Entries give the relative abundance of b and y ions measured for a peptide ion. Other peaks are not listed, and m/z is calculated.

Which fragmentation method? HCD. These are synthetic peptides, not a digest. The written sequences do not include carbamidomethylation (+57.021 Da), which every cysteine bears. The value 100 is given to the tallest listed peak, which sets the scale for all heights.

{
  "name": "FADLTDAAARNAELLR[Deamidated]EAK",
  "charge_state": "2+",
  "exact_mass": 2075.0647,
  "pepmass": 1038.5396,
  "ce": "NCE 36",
  "mz": [147.113, 218.150, 219.113, 334.140, 347.193, 447.224, 504.278, 548.271, 573.781, 609.299, 617.362, 663.298, 673.820, 707.394, 730.362, 734.336, 786.904, 805.373, 876.410, 1032.511, 1146.554, 1217.591, 1346.634, 1459.718, 1572.802],
  "i": [38, 64, 23, 100, 69, 8, 7, 7, 4, 9, 3, 8, 29, 3, 10, 6, 3, 5, 2, 8, 4, 10, 53, 33, 25],
  "annotation": ["y1", "y2", "b2", "b3", "y3", "b4", "y4", "b5", "b11(2+)", "b12(2+)", "y5", "b6", "b13(2+)", "y13(2+)", "b14(2+)", "b7", "b15(2+)", "b8", "b9", "b10", "b11", "b12", "b13", "b14", "b15"]
}

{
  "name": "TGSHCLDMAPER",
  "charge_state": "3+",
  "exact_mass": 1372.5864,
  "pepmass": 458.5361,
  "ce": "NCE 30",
  "mz": [159.076, 175.119, 201.111, 236.629, 304.162, 383.167, 386.158, 401.214, 451.678, 472.251, 543.198, 564.750, 603.292, 608.266, 636.777, 656.282, 718.319, 771.309, 831.403, 902.349, 991.434],
  "i": [3, 22, 23, 2, 6, 4, 15, 100, 1, 34, 5, 5, 24, 1, 6, 4, 10, 40, 4, 12, 5],
  "annotation": ["b2", "y1", "y3(2+)", "y4(2+)", "y2", "b4", "b7(2+)", "y3", "b8(2+)", "y4", "b5", "y9(2+)", "y5", "y10(2+)", "y11(2+)", "b6", "y6", "b7", "y7", "b8", "y8"]
}

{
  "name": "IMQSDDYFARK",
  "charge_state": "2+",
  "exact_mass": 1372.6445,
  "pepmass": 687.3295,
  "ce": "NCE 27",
  "mz": [147.113, 245.132, 303.214, 373.190, 374.251, 460.222, 501.238, 521.319, 565.267, 575.249, 614.277, 630.788, 684.383, 690.276, 799.410, 914.437, 1001.469, 1129.527, 1227.546, 1260.568],
  "i": [4, 26, 5, 20, 8, 3, 2, 11, 77, 5, 4, 100, 30, 8, 25, 21, 91, 68, 4, 11],
  "annotation": ["y1", "b2", "y2", "b3", "y3", "b4", "y8(2+)", "y4", "y9(2+)", "b5", "b10(2+)", "y10(2+)", "y5", "b6", "y6", "y7", "y8", "y9", "b10", "y10"]
}

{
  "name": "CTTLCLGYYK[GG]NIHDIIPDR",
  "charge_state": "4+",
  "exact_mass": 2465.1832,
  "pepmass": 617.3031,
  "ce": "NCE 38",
  "mz": [175.119, 262.086, 290.146, 363.133, 387.199, 433.230, 476.217, 500.283, 546.793, 554.286, 613.367, 636.248, 667.862, 728.394, 749.394, 830.926, 859.436, 865.453, 978.537, 1092.580, 1334.718],
  "i": [53, 17, 4, 16, 100, 15, 16, 32, 5, 4, 38, 9, 19, 58, 25, 9, 15, 61, 22, 35, 10],
  "annotation": ["y1", "b2", "y2", "b3", "y3", "y7(2+)", "b4", "y4", "y9(2+)", "y12(3+)", "y5", "b5", "y10(2+)", "y6", "y11(2+)", "y12(2+)", "y13(2+)", "y7", "y8", "y9", "y10"]
}

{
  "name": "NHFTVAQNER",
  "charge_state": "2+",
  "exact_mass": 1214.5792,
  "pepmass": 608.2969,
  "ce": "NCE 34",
  "mz": [175.119, 252.109, 304.162, 399.178, 546.263, 551.275, 617.300, 716.369, 817.416, 964.485],
  "i": [19, 100, 5, 26, 9, 19, 32, 26, 81, 98],
  "annotation": ["y1", "b2", "y2", "b3", "y4", "y9(2+)", "y5", "y6", "y7", "y8"]
}

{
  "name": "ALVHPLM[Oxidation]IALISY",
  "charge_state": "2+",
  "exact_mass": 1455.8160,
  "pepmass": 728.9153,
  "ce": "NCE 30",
  "mz": [182.081, 185.128, 269.113, 284.197, 382.197, 389.718, 421.256, 446.260, 481.778, 538.320, 631.393, 638.378, 679.403, 778.428, 891.512, 962.549, 1075.633, 1188.717],
  "i": [39, 6, 96, 2, 7, 18, 18, 46, 57, 7, 6, 6, 7, 28, 27, 67, 100, 21],
  "annotation": ["y1", "b2", "y2", "b3", "y3", "b7(2+)", "b4", "b8(2+)", "b9(2+)", "b10(2+)", "b6", "b12(2+)", "y6", "b7", "b8", "b9", "b10", "b11"]
}

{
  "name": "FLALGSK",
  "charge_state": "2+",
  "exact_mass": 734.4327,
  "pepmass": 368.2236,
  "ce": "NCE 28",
  "mz": [147.113, 234.145, 261.160, 291.166, 332.197, 404.250, 475.287, 588.372],
  "i": [5, 8, 16, 26, 3, 17, 100, 31],
  "annotation": ["y1", "y2", "b2", "y3", "b3", "y4", "y5", "y6"]
}

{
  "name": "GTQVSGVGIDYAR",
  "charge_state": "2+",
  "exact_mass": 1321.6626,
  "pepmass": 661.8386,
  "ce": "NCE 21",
  "mz": [159.076, 175.119, 246.156, 287.135, 386.203, 409.219, 469.241, 473.235, 518.775, 524.246, 530.257, 582.804, 629.325, 633.328, 637.330, 686.347, 694.352, 793.420, 799.431, 850.442, 914.458, 937.474, 1036.542, 1077.521, 1148.558, 1164.601],
  "i": [4, 5, 6, 69, 54, 9, 2, 31, 1, 24, 10, 31, 38, 2, 13, 6, 96, 16, 6, 57, 2, 100, 31, 1, 2, 2],
  "annotation": ["b2", "y1", "y2", "b3", "b4", "y3", "y9(2+)", "b5", "y10(2+)", "y4", "b6", "y11(2+)", "b7", "y12(2+)", "y5", "b8", "y6", "y7", "b9", "y8", "b10", "y9", "y10", "b11", "b12", "y11"]
}

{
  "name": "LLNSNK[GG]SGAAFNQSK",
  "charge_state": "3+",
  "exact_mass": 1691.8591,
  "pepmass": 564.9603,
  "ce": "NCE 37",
  "mz": [147.113, 227.175, 234.145, 312.161, 341.218, 362.203, 428.250, 476.246, 542.293, 576.294, 623.315, 633.315, 676.831, 694.352, 733.853, 765.389, 784.431, 790.395, 822.410, 909.442, 1151.580, 1265.623],
  "i": [18, 42, 44, 7, 9, 27, 2, 79, 4, 7, 82, 2, 6, 79, 2, 26, 2, 6, 84, 100, 9, 4],
  "annotation": ["y1", "b2", "y2", "y5(2+)", "b3", "y3", "b4", "y4", "b5", "y10(2+)", "y5", "y11(2+)", "y12(2+)", "y6", "y13(2+)", "y7", "b6", "y14(2+)", "y8", "y9", "y10", "y11"]
}